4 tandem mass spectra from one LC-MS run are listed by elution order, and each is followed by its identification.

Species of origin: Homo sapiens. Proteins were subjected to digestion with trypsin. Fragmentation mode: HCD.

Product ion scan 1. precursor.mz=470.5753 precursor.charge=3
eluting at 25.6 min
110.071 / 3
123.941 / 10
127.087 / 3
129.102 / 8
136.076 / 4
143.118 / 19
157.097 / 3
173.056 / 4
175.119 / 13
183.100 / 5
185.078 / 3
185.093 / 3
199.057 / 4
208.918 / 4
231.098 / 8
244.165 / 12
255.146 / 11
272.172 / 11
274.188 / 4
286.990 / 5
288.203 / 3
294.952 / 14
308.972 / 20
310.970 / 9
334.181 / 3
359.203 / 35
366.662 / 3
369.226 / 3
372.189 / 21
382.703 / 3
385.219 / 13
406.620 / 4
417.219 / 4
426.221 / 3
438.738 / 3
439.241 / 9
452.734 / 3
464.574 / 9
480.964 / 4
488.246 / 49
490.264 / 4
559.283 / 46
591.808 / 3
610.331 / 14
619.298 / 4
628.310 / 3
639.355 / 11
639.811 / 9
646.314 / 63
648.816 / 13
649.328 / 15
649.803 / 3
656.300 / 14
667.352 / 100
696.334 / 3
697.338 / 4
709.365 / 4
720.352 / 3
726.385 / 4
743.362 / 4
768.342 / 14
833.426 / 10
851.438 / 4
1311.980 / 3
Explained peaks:
- y1, 175.119
- y2, 272.172
- y3, 359.203
- y4, 488.246
- y5, 559.283
- y6, 646.314
- y7, 743.362
- y7(2+), 372.189
- y13(2+), 648.816
- b3, 385.219
- b6, 610.331
- b7, 667.352
- b7(2+), 334.181
- b8(2+), 382.703
- b9, 851.438
- b9(2+), 426.221
- y2-NH3, 255.146
- y6-H2O, 628.310
- y13-H2O(2+), 639.811
- b9-H2O, 833.426
- b9-H2O(2+), 417.219
- b10-H2O(2+), 452.734
- a7, 639.355
- precursor-H2O(3+), 464.574
- int PS-CO, 157.097
- int PS, 185.093
Plausible peptides:
- LDRPAGGPSAESPR (99%)
Explained intensity: 65%; Protein: Enhancer of mRNA-decapping protein 4 (EDC4, Q6P2E9); Position in protein: 22-35; Residues the ladder does not order: D2-R3, P4-G6

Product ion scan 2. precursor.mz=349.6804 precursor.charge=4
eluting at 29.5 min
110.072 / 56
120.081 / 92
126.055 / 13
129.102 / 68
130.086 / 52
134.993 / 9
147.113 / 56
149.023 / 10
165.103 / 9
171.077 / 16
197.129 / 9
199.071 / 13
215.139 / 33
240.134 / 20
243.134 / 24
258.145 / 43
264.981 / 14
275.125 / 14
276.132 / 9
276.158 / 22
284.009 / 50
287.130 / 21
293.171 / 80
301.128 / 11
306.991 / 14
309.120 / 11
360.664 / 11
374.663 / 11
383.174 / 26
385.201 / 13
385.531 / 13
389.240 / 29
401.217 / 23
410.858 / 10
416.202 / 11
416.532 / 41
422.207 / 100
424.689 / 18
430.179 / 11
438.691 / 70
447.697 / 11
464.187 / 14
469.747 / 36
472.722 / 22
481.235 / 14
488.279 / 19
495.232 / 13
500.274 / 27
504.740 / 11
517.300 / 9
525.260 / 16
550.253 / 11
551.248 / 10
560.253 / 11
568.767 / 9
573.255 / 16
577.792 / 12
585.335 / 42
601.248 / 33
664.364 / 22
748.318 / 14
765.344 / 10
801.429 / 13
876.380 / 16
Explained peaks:
- y1, 147.113
- y2, 276.158
- y3, 389.240
- y4, 517.300
- y5, 664.364
- y6, 801.429
- y6(2+), 401.217
- y7(2+), 469.747
- y9(3+), 385.201
- b2, 243.134
- y1-H2O, 129.102
- y1-NH3, 130.086
- y2-H2O, 258.145
- y4-NH3, 500.274
- y8-NH3(2+), 525.260
- b8-H2O(2+), 495.232
- a2, 215.139
- int QHHF, 550.253
- Imm-H, 110.072
- Imm-F, 120.081
- y9(3+)+i, 385.531
Plausible peptides:
- LESQHHFQIEK (99%)
Explained intensity: 43%; Protein: Threonine synthase-like 1 (THNSL1, Q8IYQ7); Position in protein: 594-604; Residues the ladder does not order: L1-E2, S3-Q4

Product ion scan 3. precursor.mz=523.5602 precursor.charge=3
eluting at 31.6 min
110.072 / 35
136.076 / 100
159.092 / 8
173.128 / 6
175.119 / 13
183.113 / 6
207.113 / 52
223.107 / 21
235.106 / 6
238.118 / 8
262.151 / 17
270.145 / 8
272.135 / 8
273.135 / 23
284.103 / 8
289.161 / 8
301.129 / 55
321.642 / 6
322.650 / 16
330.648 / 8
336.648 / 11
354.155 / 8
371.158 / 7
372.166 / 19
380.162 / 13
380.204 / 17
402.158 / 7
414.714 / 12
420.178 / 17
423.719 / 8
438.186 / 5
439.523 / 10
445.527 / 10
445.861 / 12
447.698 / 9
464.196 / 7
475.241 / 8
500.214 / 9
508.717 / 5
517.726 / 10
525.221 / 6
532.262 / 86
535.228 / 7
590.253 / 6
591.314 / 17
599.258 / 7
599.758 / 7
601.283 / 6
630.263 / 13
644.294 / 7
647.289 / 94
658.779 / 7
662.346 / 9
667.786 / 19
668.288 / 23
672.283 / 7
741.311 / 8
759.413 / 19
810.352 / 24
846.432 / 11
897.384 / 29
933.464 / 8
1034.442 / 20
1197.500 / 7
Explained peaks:
- y1, 175.119
- y2, 289.161
- y3, 475.241
- y4, 532.262
- y5, 647.289
- y6, 810.352
- y7, 897.384
- y8, 1034.442
- y8(2+), 517.726
- y9, 1197.500
- y9(2+), 599.258
- y10(2+), 667.786
- y10(3+), 445.527
- b2, 235.106
- b3, 372.166
- b4, 535.228
- b5, 672.283
- b5(2+), 336.648
- b6(2+), 380.162
- y2-NH3, 272.135
- y5-NH3, 630.263
- y8-H2O(2+), 508.717
- y9-H2O(2+), 590.253
- y10-H2O(2+), 658.779
- b3-H2O, 354.155
- b6-H2O, 741.311
- b6-H2O(2+), 371.158
- a2, 207.113
- a5, 644.294
- int YH-CO, 273.135
- int YH, 301.129
- int HYH, 438.186
- int YHY, 464.196
- int HYHS, 525.221
- Imm-H, 110.072
- Imm-Y, 136.076
- Imm-W, 159.092
- y10(3+)+i, 445.861
- y9(2+)+i, 599.758
- y10(2+)+i, 668.288
Plausible peptides:
- AYHYHSYN(+0.98)GWNR (99%)
Explained intensity: 75%; Protein: DnaJ homolog subfamily C member 10 (DNAJC10, Q8IXB1); Position in protein: 644-655; Residues the ladder does not order: A1-Y2

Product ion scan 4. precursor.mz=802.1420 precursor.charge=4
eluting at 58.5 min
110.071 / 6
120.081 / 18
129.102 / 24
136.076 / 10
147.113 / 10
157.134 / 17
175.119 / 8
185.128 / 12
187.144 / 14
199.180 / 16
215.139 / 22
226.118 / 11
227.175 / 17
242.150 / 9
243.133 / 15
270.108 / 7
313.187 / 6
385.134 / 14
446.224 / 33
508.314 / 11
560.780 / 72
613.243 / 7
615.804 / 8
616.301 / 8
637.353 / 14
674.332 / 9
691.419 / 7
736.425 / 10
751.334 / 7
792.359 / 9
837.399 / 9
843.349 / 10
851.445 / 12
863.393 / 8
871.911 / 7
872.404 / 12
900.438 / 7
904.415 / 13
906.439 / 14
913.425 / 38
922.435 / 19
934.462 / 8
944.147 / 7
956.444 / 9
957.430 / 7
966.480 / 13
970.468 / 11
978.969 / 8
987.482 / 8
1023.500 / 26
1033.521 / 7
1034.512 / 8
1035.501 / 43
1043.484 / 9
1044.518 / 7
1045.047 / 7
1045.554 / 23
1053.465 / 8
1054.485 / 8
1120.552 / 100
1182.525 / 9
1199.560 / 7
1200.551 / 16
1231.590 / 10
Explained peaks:
- y1, 147.113
- y4, 508.314
- y5, 637.353
- y6, 736.425
- y7, 851.445
- y8, 966.480
- y9, 1023.500
- y10, 1120.552
- y10(2+), 560.780
- b2, 243.133
- b5, 674.332
- b6, 837.399
- b8, 1053.465
- b9, 1200.551
- b14(2+), 871.911
- b15(2+), 922.435
- b16(2+), 978.969
- y1-H2O, 129.102
- y11-NH3, 1231.590
- y11-H2O(2+), 615.804
- y11-NH3(2+), 616.301
- b9-H2O, 1182.525
- b14-NH3(2+), 863.393
- b15-H2O(2+), 913.425
- b16-NH3(2+), 970.468
- a2, 215.139
- int QP, 226.118
- int LQ, 242.150
- int PGD, 270.108
- int PGDD, 385.134
- int PGDDVE, 613.243
- Imm-H, 110.071
- Imm-F, 120.081
- Imm-Y, 136.076
Plausible peptides:
- EIFFHYSEFKGDLETLQPGDDVEFTIK with an M+1 precursor (90%)
Explained intensity: 62%; Protein: Cold shock domain-containing protein E1 (CSDE1, O75534); Position in protein: 208-234; Residues the ladder does not order: E1-I2, F3-H5, S7-E8, K10-E14, F24-I26